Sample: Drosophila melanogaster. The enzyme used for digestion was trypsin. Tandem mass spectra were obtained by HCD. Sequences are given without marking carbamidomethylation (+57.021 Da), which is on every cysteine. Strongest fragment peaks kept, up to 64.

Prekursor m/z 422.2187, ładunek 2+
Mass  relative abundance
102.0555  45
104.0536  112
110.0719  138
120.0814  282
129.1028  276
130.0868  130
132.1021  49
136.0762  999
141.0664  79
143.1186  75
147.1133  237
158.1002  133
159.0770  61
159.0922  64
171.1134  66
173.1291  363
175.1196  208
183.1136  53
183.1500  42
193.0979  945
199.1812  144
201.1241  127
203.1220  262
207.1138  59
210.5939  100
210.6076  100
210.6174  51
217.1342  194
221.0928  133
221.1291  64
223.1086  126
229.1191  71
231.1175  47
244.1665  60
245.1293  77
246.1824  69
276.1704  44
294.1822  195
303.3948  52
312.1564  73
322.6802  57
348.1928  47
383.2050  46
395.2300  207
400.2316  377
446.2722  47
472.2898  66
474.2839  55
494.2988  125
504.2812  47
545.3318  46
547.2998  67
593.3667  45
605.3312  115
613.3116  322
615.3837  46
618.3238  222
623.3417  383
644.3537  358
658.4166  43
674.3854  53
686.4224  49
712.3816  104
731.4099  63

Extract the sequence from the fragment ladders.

For the precursor at m/z 422.2187 in charge state 2+, the neutral mass is 842.423 Da.

y series, read from the C-terminus, beginning at water plus a proton (19.018):
y1 147.1133: +128.0955 = K
y2 294.1822: +147.0689 = F
y3 395.2300: +101.0478 = T
y4 494.2988: +99.0688 = V
y5 623.3417: +129.0429 = E
MH+ - last y ion: 220.09 = a mass that would fit G + Y

The steps fix <220.09>EVTFK, where a mass stands for residues that they leave open.

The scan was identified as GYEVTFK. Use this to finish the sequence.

GY weighs 220.085, for the gap of 220.09.
Peptide mass: 842.417 Da (calculated).

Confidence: 99%
Annotated peaks: 147.1133 is y1+ | 294.1822 is y2+ | 395.2300 is y3+ | 494.2988 is y4+ | 623.3417 is y5+ | 221.0928 is b2+ | 129.1028 is y1-H2O+ | 130.0868 is y1-NH3+ | 276.1704 is y2-H2O+ | 605.3312 is y5-H2O+ | 193.0979 is a2+ | 348.1928 is int VTF | 102.0555 is Imm-E | 120.0814 is Imm-F | 136.0762 is Imm-Y